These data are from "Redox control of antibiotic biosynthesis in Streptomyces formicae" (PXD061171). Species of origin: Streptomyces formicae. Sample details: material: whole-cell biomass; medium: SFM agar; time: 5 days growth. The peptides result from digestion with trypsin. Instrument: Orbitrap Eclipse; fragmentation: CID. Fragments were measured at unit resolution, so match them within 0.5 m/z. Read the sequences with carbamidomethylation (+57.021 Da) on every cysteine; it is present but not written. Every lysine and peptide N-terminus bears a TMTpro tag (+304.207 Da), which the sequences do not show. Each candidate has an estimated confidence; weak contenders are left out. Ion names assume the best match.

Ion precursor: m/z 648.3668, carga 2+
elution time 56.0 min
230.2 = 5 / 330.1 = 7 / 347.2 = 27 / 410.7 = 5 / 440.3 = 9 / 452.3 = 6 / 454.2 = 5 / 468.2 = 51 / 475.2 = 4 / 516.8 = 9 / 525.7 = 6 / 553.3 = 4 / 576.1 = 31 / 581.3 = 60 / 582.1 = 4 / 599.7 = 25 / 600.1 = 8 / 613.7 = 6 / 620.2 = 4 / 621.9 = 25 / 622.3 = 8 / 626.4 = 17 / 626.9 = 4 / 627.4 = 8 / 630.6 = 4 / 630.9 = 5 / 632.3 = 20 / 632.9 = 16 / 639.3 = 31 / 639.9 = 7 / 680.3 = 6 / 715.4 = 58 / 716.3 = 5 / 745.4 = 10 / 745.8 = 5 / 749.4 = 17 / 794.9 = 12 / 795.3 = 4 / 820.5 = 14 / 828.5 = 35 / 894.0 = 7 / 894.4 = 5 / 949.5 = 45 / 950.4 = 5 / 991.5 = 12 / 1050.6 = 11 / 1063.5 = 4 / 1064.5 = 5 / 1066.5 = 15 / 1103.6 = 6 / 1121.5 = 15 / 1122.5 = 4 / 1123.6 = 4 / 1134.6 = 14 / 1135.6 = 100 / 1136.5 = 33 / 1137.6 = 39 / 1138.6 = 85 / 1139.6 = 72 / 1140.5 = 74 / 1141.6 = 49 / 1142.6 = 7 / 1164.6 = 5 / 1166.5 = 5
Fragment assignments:
* 347.2 = y3 +TAR
* 715.4 = y7
* 828.5 = y8 +L
* 468.2 = b1 +Y
* 581.3 = b2 +L
* 749.4 = b4 +PA
* 820.5 = b5 +A
* 949.5 = b6 +E
* 1050.6 = b7 +T
* 1121.5 = b8 +A
* 330.1 = y3-17
* 1103.6 = b8-18
* 440.3 = a1
* 553.3 = a2
* 639.3 = parent-18^2
* 716.3 = y7+i
* 950.4 = b6+i
* 1122.5 = b8+i
Candidate: YLPAAETAR (0.99)
Modified residues: only the fixed ones; Formula: C52[13C]7H95N13[15N]2O17; Calculated mass: 1294.7206 Da; Intensity explained: 33%; Order not shown by the fragments: P3-A4